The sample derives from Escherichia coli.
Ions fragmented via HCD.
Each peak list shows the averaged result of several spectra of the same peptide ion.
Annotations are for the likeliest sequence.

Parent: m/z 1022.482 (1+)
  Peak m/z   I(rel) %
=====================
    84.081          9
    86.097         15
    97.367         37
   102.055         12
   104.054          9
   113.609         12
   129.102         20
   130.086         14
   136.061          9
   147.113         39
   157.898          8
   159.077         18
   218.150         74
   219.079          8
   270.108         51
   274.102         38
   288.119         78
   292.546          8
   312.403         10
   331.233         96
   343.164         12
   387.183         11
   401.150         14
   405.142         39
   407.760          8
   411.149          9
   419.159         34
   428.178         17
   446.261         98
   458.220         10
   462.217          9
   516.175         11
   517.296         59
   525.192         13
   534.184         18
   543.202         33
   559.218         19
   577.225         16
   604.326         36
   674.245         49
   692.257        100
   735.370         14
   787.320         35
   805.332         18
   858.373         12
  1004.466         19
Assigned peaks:
m/z 147.113: y1+ +K
m/z 218.150: y2+ +A
m/z 331.233: y3+ +I
m/z 446.261: y4+ +D
m/z 517.296: y5+ +A
m/z 604.326: y6+ +S
m/z 735.370: y7+ +M
m/z 159.077: b2+ +GT
m/z 288.119: b3+ +E
m/z 419.159: b4+ +M
m/z 577.225: b6+ +SA
m/z 692.257: b7+ +D
m/z 805.332: b8+ +I
m/z 129.102: y1-H2O+
m/z 559.218: b6-H2O+
m/z 674.245: b7-H2O+
m/z 787.320: b8-H2O+
m/z 858.373: b9-H2O+
m/z 1004.466: prec-H2O+
m/z 219.079: internal MS
m/z 274.102: internal SAD
m/z 387.183: internal SADI
m/z 405.142: internal MSAD
m/z 84.081: Imm-K-NH3
m/z 86.097: Imm-L/I
m/z 102.055: Imm-E
m/z 104.054: Imm-M
Candidates, best first:
* GTEMSADIAK (0.99)
Chemical formula: C41H71N11O17S; Monoisotopic mass: 1021.4750 Da; Matched intensity: 76%; Bonds covered: 8 of 9; Protein's organism: Escherichia coli; Order taken from the database: G1-T2